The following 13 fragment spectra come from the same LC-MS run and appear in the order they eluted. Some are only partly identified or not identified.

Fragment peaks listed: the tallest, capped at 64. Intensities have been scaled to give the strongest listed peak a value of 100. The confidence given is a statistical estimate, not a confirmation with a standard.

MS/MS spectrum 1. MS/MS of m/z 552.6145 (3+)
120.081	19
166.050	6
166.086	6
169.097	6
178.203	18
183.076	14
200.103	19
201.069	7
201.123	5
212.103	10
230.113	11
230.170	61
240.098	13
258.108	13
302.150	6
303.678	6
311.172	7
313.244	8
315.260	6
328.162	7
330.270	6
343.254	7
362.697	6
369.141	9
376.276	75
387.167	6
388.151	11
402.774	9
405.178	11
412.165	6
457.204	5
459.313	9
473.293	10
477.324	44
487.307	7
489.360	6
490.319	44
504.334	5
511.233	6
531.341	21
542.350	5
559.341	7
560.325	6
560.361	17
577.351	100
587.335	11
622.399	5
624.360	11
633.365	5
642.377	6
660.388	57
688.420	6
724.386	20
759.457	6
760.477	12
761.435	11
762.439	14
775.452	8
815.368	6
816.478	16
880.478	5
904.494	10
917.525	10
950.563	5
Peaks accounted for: y1 +K[+229.1629] 376.276, y2 +N 490.319, y3 +S 577.351, y4 +M[+15.9949] 724.386, y4++ 362.697, y6 +GV 880.478, b2 +AQ 200.103, b3 +Q 328.162, b4 +E 457.204, y2-NH3 473.293, y3-H2O 559.341, y3-NH3 560.325, y4-CH4SO 660.388, y5-CH4SO 759.457, y6-CH4SO 816.478, y7-CH4SO 917.525, b2-NH3 183.076, b8-H2O 815.368, int(ATG-H2O) 212.103, int(ATG) 230.113, int(QEF-H2O) 387.167, int(QEF) 405.178, immonium F 120.081, cleaved tag 230.170
Peptide call: AQQEFATGVM[+15.9949]SNK[+229.1629]
Estimated probability: 99%

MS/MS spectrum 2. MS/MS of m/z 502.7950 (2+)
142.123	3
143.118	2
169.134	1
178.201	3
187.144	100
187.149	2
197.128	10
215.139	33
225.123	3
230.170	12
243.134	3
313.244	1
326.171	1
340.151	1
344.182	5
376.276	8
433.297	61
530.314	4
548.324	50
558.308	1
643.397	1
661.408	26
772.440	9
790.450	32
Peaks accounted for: y1 +K[+229.1629] 376.276, y2 +G 433.297, y3 +D 548.324, y4 +L 661.408, y5 +E 790.450, b2 +TI 215.139, b3 +E 344.182, y3-H2O 530.314, y4-H2O 643.397, y5-H2O 772.440, b2-H2O 197.128, b3-H2O 326.171, a2 187.144, int(IE-H2O) 225.123, int(IE) 243.134, cleaved tag 230.170
Peptide call: TIELDGK[+229.1629]
Estimated probability: 98%

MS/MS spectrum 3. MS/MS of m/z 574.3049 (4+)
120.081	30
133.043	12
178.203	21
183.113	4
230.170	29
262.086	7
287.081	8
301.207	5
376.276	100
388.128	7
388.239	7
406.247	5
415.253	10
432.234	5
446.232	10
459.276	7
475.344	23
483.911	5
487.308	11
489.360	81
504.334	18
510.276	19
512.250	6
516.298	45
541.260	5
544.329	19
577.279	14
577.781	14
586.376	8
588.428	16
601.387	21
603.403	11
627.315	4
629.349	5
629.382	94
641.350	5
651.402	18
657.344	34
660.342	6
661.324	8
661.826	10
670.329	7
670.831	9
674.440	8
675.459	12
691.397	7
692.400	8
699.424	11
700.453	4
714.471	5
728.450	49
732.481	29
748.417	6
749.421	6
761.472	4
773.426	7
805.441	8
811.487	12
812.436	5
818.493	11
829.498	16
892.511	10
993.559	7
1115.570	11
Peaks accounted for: no ion series assigned
Peptide call: no peptide assigned

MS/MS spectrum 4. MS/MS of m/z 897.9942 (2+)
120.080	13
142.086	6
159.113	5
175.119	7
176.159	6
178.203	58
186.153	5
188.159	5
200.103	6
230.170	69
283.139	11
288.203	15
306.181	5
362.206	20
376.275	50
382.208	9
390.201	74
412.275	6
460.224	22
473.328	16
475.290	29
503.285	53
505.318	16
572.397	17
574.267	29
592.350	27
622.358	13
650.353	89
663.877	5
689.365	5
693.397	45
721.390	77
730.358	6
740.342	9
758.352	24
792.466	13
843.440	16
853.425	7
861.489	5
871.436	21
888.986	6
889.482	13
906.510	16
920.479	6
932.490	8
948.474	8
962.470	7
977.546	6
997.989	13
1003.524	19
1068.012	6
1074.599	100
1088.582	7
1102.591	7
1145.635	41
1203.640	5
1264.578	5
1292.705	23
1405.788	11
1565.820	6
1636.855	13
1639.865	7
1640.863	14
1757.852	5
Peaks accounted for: y1 +K[+229.1629] 376.275, y2 +E 505.318, y3 +S 592.350, y4 +T 693.397, y5 +V 792.466, y6 +N 906.510, y7 +A 977.546, y8 +P 1074.599, y9 +A 1145.635, y10 +F 1292.705, y11 +I 1405.788, b1 +[+229.1629]-C[+57.0215] 390.201, b2 +I 503.285, b3 +F 650.353, b4 +A 721.390, b6 +PA 889.482, b7 +N 1003.524, b8 +V 1102.591, b9 +T 1203.640, a1 362.206, a2 475.290, a3 622.358, a6 861.489, parent-H2O++ 888.986, int(PAN) 283.139, int(PANV) 382.208, immonium F 120.080, cleaved tag 230.170
Peptide call: [+229.1629]-C[+57.0215]IFAPANVTSEK[+229.1629]
Estimated probability: 99%

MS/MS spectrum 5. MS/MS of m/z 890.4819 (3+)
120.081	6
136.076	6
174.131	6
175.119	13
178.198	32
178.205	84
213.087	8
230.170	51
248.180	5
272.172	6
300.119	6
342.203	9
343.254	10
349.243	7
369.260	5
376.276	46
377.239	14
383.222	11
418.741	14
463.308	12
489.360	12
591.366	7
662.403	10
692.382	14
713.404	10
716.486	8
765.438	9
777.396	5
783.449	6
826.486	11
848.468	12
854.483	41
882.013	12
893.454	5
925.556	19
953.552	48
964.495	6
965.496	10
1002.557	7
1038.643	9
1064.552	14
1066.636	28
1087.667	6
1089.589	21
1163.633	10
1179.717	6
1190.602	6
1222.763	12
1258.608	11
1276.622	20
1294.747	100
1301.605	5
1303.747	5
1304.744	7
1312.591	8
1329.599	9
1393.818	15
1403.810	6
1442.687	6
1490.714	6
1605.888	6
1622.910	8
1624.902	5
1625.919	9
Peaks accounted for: y1 +K[+229.1629] 376.276, y4 +SQA 662.403, y6 +GE 848.468, y10 1276.622, y12 +DV 1490.714, b3 +RLV 369.260, b8 783.449, b9 +A 854.483, b10 +V 953.552, b11 +L 1066.636, b12 +L 1179.717, b13 +D 1294.747, b14 +V 1393.818, b16 +PD 1605.888, y10-H2O 1258.608, b8-H2O 765.438, b8-H2O++ 383.222, b9-H2O++ 418.741, a9 826.486, a10 925.556, a11 1038.643, int(PD) 213.087, int(PDS) 300.119, int(LLD) 342.203, cleaved tag 230.170
Peptide call: RLVGQGATAVLLDVPDSEGESQAK[+229.1629]
Estimated probability: 99%

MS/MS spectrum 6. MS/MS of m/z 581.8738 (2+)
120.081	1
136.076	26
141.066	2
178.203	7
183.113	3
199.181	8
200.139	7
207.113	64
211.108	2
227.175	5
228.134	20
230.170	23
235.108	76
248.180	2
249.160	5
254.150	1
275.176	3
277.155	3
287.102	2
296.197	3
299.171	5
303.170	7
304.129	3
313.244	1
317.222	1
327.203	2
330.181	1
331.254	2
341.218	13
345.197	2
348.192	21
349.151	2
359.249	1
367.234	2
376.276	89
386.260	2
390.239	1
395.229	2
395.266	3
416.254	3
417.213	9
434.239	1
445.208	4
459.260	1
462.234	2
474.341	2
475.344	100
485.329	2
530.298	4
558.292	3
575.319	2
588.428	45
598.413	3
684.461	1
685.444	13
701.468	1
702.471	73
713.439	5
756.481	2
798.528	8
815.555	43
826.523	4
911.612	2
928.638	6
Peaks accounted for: y1 +K[+229.1629] 376.276, y2 +V 475.344, y3 +L 588.428, y4 +N 702.471, y5 +L 815.555, y6 +I 928.638, b2 +AY 235.108, b3 +I 348.192, b5 +LN 575.319, y1-NH3 359.249, y4-H2O 684.461, y4-NH3 685.444, y5-NH3 798.528, y6-NH3 911.612, b3-H2O 330.181, b5-NH3 558.292, a2 207.113, int(IL-CO) 199.181, int(LN-CO) 200.139, int(IL) 227.175, int(LN) 228.134, int(YI-CO) 249.160, int(YI) 277.155, int(NLV) 327.203, int(ILN) 341.218, int(YIL) 390.239, immonium Y 136.076, cleaved tag 230.170
Peptide call: AYILNLVK[+229.1629]
Estimated probability: 99%

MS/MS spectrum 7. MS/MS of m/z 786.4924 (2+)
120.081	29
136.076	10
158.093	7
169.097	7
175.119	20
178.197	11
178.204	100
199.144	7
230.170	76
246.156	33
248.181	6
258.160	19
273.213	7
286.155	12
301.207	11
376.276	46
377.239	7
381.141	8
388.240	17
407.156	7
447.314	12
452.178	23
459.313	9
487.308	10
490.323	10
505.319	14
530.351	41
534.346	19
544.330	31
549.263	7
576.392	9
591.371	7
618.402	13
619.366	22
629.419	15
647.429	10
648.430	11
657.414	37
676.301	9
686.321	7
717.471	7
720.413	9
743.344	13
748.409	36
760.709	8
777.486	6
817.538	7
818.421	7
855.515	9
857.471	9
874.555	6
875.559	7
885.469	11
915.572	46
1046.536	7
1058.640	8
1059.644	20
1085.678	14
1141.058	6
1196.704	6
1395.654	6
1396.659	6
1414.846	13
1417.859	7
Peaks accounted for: y1 +K[+229.1629] 376.276, y2 +E 505.319, y3 +L 618.402, y4 +V 717.471, y6 +PT 915.572, y8 +GL 1085.678, b1 +[+229.1629]-A 301.207, b2 +S 388.240, b3 +V 487.308, b4 +G 544.330, b5 +L 657.414, b7 +PT 855.515, b10 +VLE 1196.704, a1 273.213, a3 459.313, a5 629.419, parent-H2O++ 777.486, cleaved tag 230.170
Peptide call: [+229.1629]-ASVGLPTVLEK[+229.1629]
Estimated probability: 99%

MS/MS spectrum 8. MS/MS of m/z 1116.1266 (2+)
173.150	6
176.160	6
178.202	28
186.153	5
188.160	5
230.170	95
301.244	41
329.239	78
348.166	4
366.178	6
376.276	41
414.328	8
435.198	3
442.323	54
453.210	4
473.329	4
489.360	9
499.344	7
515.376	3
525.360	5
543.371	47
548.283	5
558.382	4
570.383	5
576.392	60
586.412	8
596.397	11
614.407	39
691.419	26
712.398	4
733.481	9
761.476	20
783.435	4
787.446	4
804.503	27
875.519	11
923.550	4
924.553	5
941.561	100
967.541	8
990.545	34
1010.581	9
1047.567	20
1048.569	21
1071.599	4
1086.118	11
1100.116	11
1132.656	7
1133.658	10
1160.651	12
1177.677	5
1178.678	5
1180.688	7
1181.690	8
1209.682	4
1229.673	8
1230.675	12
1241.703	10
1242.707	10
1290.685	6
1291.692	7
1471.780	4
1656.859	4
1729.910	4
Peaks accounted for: no ion series assigned
Peptide call: unidentified

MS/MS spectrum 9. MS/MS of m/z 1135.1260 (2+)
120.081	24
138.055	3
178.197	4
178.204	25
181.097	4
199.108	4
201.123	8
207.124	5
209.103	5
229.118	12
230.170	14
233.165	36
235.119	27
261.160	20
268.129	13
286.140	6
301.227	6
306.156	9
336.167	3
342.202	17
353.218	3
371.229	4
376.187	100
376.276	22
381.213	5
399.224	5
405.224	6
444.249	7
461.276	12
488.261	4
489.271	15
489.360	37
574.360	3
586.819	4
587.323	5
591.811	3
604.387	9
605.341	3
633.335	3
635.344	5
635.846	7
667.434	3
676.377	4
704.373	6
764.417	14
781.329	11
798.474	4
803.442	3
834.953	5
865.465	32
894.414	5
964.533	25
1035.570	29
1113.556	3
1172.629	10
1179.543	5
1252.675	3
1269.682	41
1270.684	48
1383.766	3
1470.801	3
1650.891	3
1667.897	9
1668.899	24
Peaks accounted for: y1 +K[+229.1629] 376.276, y2 +I 489.360, y3 +D 604.387, y4 +C[+57.0215] 764.417, y5 +T 865.465, y6 +V 964.533, y7 +A 1035.570, y8 +H 1172.629, y9 +P 1269.682, y9++ 635.344, y13 1667.897, b2 +FI 261.160, b3 +D 376.187, b4 +L 489.271, a2 233.165, a4 461.276, int(PT-H2O) 181.097, int(PT) 199.108, int(SL) 201.123, int(PH-CO) 207.124, int(HA) 209.103, int(ID) 229.118, int(PH) 235.119, int(PTS-H2O) 268.129, int(PTS) 286.140, int(PHA) 306.156, int(IDL) 342.202, int(LPTS) 399.224, int(PHAV) 405.224, int(PTSLPH) 633.335, immonium F 120.081, cleaved tag 230.170, y9++ isotope 635.846, y9 isotope 1270.684
Peptide call: FIDLLPTSLPHAVTC[+57.0215]DIK[+229.1629]
Estimated probability: 99%

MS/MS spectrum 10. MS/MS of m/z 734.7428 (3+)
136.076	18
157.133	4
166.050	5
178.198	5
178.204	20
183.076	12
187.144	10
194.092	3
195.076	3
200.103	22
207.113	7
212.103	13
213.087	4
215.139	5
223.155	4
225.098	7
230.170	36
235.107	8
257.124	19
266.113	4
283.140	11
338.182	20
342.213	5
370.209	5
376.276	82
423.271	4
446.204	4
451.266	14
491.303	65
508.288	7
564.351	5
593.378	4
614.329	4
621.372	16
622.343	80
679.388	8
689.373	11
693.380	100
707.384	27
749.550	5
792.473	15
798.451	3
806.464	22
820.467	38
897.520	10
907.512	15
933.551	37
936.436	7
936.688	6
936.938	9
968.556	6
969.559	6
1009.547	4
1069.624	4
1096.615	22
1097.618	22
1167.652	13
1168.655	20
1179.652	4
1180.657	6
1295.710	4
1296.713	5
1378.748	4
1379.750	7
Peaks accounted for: y1 +K[+229.1629] 376.276, y2 +D 491.303, y3 +M 622.343, y4 +A 693.380, y5 +L 806.464, y6 +T 907.512, b2 +AQ 200.103, b3 +G 257.124, b4 +L 370.209, b7 +ISH 707.384, b8 +I 820.467, b9 +I 933.551, b10 +Y 1096.615, b11 +A 1167.652, b12 +Q 1295.710, b2-NH3 183.076, b7-H2O 689.373, b13-H2O 1378.748, a4 342.213, a7 679.388, a8 792.473, int(TL-CO) 187.144, int(YA-CO) 207.113, int(TL) 215.139, int(SH) 225.098, int(YA) 235.107, int(ISH) 338.182, int(LISH) 451.266, immonium Y 136.076, cleaved tag 230.170, b10 isotope 1097.618, b12 isotope 1296.713
Peptide call: AQGLISHIIYAQTLAMDK[+229.1629]
Estimated probability: 99%

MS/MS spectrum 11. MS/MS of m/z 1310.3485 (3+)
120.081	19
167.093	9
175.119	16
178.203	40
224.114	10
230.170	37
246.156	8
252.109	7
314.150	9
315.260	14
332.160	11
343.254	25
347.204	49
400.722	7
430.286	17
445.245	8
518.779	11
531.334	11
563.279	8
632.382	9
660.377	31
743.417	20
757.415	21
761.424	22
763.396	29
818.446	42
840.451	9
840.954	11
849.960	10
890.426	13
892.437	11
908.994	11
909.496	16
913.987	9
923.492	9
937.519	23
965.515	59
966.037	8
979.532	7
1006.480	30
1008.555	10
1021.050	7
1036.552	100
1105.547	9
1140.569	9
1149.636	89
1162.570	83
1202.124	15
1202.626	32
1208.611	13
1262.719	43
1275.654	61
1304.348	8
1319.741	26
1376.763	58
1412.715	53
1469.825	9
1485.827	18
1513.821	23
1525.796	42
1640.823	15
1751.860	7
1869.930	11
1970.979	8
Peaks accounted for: y1 +R 175.119, y2 +A 246.156, y3 +T 347.204, y5 +TD 563.279, y7 +SL 763.396, y8 +E 892.437, y9 +N 1006.480, y10 +V 1105.547, y11 +G 1162.570, y12 +L 1275.654, y13 +H 1412.715, y14 +I 1525.796, y15 +D 1640.823, y17 +TQ 1869.930, y18 +T 1970.979, b1 +[+229.1629]-L 343.254, b2 +S 430.286, b3 +T 531.334, b4 +E 660.377, b5 +T 761.424, b6 +G 818.446, b7 +F 965.515, b8 +A 1036.552, b9 +L 1149.636, b10 +L 1262.719, b11 +G 1319.741, b12 +G 1376.763, b13 +H 1513.821, b13++ 757.415, b17++ 979.532, b21++ 1202.124, y16-NH3 1751.860, b5-H2O 743.417, b15-H2O++ 840.451, b16-H2O++ 913.987, b18-H2O++ 1021.050, a1 315.260, a4 632.382, a7 937.519, a8 1008.555, a13 1485.827, parent-NH3+++ 1304.348, int(GGH) 252.109, int(PSF-H2O) 314.150, int(PSF) 332.160, int(PSFL) 445.245, immonium F 120.081, cleaved tag 230.170, b15-H2O++ isotope 840.954, b21++ isotope 1202.626
Peptide call: [+229.1629]-LSTETGFALLGGHPSFLTTQDIHLGVNESLTDTAR selected as M+1
Estimated probability: 99%

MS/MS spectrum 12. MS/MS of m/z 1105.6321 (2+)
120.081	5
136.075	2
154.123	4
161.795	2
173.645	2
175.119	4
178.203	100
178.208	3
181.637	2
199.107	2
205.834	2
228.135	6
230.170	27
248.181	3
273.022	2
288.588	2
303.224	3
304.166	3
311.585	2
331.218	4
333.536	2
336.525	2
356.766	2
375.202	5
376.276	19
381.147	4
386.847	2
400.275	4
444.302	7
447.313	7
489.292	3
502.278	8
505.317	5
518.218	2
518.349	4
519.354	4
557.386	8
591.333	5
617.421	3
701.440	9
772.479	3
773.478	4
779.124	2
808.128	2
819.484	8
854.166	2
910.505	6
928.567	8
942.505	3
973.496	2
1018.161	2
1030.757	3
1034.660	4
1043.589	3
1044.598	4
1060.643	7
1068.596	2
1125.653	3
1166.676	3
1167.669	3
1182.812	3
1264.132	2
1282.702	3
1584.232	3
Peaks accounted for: y1 +K[+229.1629] 376.276, y2 +E 505.317, y4 +PV 701.440, y5 +A 772.479, y7 +GV 928.567, y8 +N[+0.9840] 1043.589, b1 +[+229.1629]-T 331.218, b2 +I 444.302, b3 +L 557.386, b5 +FD 819.484, b8 +TFV 1166.676, a1 303.224, int(GVA) 228.135, immonium F 120.081, cleaved tag 230.170, y5 isotope 773.478, y8 isotope 1044.598, b8 isotope 1167.669
Peptide call: [+229.1629]-TILFDTFVN[+0.9840]GVAPVEK[+229.1629] selected as M+1
Estimated probability: 90%

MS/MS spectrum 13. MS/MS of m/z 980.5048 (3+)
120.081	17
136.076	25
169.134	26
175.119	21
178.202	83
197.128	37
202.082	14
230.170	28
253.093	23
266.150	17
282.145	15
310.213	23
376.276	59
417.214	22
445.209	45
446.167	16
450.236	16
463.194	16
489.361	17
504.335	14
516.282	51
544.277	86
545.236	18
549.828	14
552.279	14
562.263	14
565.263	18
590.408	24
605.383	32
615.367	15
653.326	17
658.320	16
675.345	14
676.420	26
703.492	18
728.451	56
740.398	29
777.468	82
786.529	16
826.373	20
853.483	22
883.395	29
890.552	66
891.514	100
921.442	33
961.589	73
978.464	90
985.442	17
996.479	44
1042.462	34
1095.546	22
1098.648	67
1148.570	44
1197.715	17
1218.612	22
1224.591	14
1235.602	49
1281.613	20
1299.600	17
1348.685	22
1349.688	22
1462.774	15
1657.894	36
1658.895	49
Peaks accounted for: y1 +R 175.119, y4 +FTE 552.279, y5 +T 653.326, y8 +GQM[+15.9949] 985.442, y9 +G 1042.462, y12 +SGL 1299.600, b2 +NS 202.082, b5 +GGF 463.194, b6 +V 562.263, b7 +L 675.345, b12 1218.612, y8-CH4SO 921.442, y9-CH4SO 978.464, y11-CH4SO 1148.570, y12-CH4SO 1235.602, y13-CH4SO 1348.685, y16-CH4SO 1657.894, b5-NH3 446.167, b6-NH3 545.236, b7-NH3 658.320, immonium F 120.081, immonium Y 136.076, y13-CH4SO isotope 1349.688, y16-CH4SO isotope 1658.895
Peptide call: NSGGFVLPPSYVPVILSGLGGQM[+15.9949]TFTER
Estimated probability: 90%

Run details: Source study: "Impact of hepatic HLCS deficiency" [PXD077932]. The sample originates from Mus musculus. Experimental condition: run type: fraction series; material: liver; genotype: Hlcs floxed; time: 24 h fasted; tmt mix: eGFP-injected control and iCre-injected Hlcs liver knockout; fraction: 10. Digest: trypsin. How were the spectra acquired? On Orbitrap Fusion Lumos, using HCD.